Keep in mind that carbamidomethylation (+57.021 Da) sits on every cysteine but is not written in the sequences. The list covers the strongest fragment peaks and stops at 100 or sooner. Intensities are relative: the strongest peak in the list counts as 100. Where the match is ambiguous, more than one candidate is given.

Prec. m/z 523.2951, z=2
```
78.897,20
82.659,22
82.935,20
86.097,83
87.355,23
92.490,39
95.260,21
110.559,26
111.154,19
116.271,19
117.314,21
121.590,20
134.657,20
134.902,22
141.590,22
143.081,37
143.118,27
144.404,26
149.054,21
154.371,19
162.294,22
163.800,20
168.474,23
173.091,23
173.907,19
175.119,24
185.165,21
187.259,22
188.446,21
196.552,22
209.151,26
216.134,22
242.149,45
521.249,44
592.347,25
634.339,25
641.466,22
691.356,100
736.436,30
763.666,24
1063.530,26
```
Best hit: AAVIGLGTMGR (99%)
Mods: none
Calculated monoisotopic mass: 1044.5750 Da
Matched intensity: 31%
Backbone bonds with an ion: 6 of 10
Protein: Peroxisomal bifunctional enzyme (EHHADH, A0A671Z256)
Residues: 299-309
Organism: Sparus aurata
Stretches of unproven order: G7-G10
Ion assignments: imm L/I 86.097, b2 143.081, y1 175.119, b3 242.149, y5 521.249, y6 634.339, y7 691.356

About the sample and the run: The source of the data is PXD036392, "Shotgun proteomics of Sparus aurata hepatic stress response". The sample was taken from Sparus aurata. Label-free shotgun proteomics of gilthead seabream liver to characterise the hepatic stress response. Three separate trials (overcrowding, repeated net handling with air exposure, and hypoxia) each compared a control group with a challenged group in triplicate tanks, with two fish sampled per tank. Enzyme used for proteolysis: trypsin. Instrument of acquisition: Q Exactive.